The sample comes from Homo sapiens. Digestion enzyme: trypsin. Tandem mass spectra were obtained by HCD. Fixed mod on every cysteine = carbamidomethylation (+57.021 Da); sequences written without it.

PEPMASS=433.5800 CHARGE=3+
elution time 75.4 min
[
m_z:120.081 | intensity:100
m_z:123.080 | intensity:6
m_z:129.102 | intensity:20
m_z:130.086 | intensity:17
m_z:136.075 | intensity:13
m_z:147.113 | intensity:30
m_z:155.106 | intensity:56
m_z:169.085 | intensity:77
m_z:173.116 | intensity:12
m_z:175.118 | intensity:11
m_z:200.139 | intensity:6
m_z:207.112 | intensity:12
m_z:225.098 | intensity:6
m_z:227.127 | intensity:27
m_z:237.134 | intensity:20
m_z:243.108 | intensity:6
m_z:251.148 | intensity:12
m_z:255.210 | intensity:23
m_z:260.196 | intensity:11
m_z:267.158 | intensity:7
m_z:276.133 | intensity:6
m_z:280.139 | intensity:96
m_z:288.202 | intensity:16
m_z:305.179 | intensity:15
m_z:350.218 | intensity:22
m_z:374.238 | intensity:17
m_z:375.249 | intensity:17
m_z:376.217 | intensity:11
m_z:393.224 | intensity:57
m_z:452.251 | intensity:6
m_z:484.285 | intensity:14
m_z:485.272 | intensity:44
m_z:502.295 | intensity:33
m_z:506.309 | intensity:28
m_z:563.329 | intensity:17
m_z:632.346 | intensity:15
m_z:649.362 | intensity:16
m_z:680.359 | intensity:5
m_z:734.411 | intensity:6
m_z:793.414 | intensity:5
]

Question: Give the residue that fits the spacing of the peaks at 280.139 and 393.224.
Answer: The spacing comes out at 113.085. That corresponds to leucine or isoleucine (L/I), residue mass 113.084.

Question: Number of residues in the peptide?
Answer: Length: 11 residues.

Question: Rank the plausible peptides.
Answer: [Carbamyl]-VHILGSFQNIK
How sure: highly likely, 90%

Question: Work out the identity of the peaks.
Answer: 120.081 = immonium F; 129.102 = y1-H2O; 130.086 = y1-NH3; 147.113 = y1; 243.108 = internal QN; 251.148 = internal HI; 260.196 = y2; 276.133 = internal FQ; 280.139 = b2; 374.238 = y3; 393.224 = b3; 484.285 = y4-H2O; 485.272 = y4-NH3; 502.295 = y4; 506.309 = b4; 563.329 = b5; 632.346 = b6-H2O; 649.362 = y5; 793.414 = y7

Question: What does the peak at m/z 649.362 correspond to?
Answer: Peak m/z 649.362 -> y5: the last 5 residues (FQNIK), charge 1+.

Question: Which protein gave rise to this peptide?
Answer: RNA-binding protein PNO1 (PNO1, Q9NRX1), residues 209 to 219.

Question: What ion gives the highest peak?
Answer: m/z: 120.081 | Ion: immonium F | Description: the immonium ion of phenylalanine

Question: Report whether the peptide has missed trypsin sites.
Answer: No missed sites.